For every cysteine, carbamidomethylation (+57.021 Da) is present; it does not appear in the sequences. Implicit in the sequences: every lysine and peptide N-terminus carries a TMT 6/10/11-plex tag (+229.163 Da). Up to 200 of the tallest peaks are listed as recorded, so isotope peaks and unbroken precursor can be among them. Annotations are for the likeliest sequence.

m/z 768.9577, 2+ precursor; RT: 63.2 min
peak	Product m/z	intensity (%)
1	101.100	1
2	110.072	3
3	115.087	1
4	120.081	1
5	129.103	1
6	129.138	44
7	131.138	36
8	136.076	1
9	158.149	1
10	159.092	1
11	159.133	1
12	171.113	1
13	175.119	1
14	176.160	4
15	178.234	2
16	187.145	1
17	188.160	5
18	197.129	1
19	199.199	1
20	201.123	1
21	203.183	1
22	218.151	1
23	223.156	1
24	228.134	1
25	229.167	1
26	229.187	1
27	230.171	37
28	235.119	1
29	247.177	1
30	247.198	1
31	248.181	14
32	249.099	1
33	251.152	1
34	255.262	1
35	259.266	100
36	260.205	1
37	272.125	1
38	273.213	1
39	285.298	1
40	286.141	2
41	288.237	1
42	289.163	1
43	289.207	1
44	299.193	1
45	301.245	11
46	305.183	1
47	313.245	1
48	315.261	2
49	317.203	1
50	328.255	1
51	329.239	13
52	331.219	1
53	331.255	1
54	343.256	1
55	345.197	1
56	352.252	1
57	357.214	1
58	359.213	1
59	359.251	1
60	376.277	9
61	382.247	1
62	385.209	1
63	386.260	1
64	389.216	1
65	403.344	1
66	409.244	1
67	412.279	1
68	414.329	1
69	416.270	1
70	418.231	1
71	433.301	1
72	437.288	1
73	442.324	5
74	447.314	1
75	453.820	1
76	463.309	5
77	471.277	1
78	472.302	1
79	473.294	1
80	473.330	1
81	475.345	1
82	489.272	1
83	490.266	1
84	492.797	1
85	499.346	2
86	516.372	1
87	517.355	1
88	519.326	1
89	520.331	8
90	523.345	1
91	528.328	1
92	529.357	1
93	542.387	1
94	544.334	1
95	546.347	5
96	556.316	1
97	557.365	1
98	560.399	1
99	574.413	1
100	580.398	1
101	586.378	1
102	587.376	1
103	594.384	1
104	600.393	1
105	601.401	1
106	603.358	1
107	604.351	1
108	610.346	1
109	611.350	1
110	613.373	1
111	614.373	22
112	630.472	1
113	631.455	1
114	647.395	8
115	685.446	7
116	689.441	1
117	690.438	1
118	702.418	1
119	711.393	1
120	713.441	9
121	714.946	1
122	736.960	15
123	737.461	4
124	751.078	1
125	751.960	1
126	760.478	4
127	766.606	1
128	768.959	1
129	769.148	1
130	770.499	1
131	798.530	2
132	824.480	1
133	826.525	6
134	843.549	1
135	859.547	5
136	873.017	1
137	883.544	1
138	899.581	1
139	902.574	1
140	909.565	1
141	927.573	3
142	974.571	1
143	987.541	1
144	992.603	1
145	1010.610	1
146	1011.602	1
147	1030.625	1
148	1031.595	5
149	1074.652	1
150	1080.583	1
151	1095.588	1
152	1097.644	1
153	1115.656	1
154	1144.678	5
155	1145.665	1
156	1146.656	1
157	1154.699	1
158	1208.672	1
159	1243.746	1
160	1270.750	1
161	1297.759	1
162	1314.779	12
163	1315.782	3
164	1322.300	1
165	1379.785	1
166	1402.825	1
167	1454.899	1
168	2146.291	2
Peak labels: 129.14 [reporter] | 131.14 [reporter] | 230.17 [tag ion] | 272.13 [int GDV] | 286.14 [int LGD] | 301.25 [a1] | 329.24 [b1] | 359.25 [y1-NH3] | 376.28 [y1] | 385.21 [int LGDV] | 414.33 [a2] | 442.32 [b2] | 463.31 [y2] | 499.35 [b3] | 546.35 [y3-CH4SO] | 586.38 [a4] | 587.38 [a4 13C] | 610.35 [y3] | 614.37 [b4] | 647.40 [y4-CH4SO] | 685.45 [a5] | 711.39 [y4] | 713.44 [b5] | 736.96 [precursor-CH4SO++] | 737.46 [precursor-CH4SO++ 13C] | 760.48 [y5-CH4SO] | 768.96 [precursor++] | 798.53 [a6] | 824.48 [y5] | 826.53 [b6] | 859.55 [y6-CH4SO] | 899.58 [a7] | 909.57 [b7-H2O] | 927.57 [b7] | 974.57 [y7-CH4SO] | 1010.61 [b8-CH4SO] | 1031.60 [y8-CH4SO] | 1095.59 [y8] | 1097.64 [b9-CH4SO] | 1144.68 [y9-CH4SO] | 1208.67 [y9]
Top hit: VLGDVITM[Oxidation]SK
Conf.: almost certain
Modified residues: oxidation on M8 | Source protein: RsbT antagonist protein RsbS (rsbS, P42410) | Position in protein: 64-73 | Species: Bacillus subtilis | Neutral mass: 1535.901 Da | Stretches of unproven order: none

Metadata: The sample originates from Bacillus subtilis PY79. Conditions of this sample: strain: PY79; material: mature spores; extract: high pH reversed-phase peptide fraction; fraction: 5. The protease here was trypsin. The mass spectrometer was Orbitrap Fusion.